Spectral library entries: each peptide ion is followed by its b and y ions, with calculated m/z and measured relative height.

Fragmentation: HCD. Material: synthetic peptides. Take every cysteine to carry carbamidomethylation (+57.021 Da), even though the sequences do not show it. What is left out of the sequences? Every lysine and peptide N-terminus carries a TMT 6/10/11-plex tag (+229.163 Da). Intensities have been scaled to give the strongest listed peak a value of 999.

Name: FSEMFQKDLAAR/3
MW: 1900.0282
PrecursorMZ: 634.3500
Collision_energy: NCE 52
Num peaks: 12
175.119 999 y1
246.156 130 y2
317.193 130 y3
377.239 300 b1
430.277 609 y4
464.271 270 b2
545.304 60 y5
593.313 509 b3
724.354 180 b4
736.386 20 b8^2
871.422 40 b5
999.481 20 b6

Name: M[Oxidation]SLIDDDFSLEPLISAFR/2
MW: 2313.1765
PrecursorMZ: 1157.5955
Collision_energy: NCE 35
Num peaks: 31
175.119 290 y1
322.187 40 y2
377.206 170 b1
393.224 80 y3
464.238 110 b2
480.257 220 y4
577.322 170 b3
593.341 70 y5
690.406 110 b4
706.425 30 y6
803.477 999 y7
805.433 130 b5
920.460 80 b6
932.520 140 y8
1035.487 110 b7
1045.604 110 y9
1132.636 190 y10
1182.555 30 b8
1269.587 50 b9
1279.704 699 y11
1382.671 30 b10
1394.731 420 y12
1509.758 400 y13
1511.714 240 b11
1608.766 30 b12
1624.785 280 y14
1721.850 30 b13
1737.869 170 y15
1850.953 100 y16
1921.967 20 b15
1937.985 140 y17

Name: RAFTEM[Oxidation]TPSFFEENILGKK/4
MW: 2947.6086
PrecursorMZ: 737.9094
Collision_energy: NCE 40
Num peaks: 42
193.639 70 b1^2
302.692 30 b3^2
353.216 110 b4^2
367.270 60 y2^2
376.276 679 y1
386.271 120 b1
395.781 460 y3^2
417.737 999 b5^2
452.323 699 y4^2
457.308 110 b2
491.255 400 b6^2
508.865 310 y5^2
541.779 210 b7^2
565.887 519 y6^2
604.377 60 b3
630.408 539 y7^2
633.821 240 b9^2
694.929 519 y8^2
705.424 80 b4
707.355 200 b10^2
733.534 120 y2
768.464 549 y9^2
780.890 70 b11^2
790.555 689 y3
834.467 400 b5
841.998 280 y10^2
845.411 110 b12^2
885.514 280 y11^2
903.639 509 y4
909.932 70 b13^2
934.040 350 y12^2
966.954 50 b14^2
981.503 50 b6
984.564 40 y13^2
1016.723 90 y5
1082.550 70 b7
1130.766 100 y6
1259.809 70 y7
1266.635 30 b9
1388.851 60 y8
1413.703 20 b10
1535.920 20 y9

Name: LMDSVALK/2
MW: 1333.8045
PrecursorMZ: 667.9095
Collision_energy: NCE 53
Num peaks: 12
343.254 819 b1
376.276 440 y1
474.295 210 b2
489.360 150 y2
560.397 120 y3
589.322 999 b3
659.465 20 y4
676.354 440 b4
746.497 40 y5
775.422 130 b5
846.459 50 b6
861.524 10 y6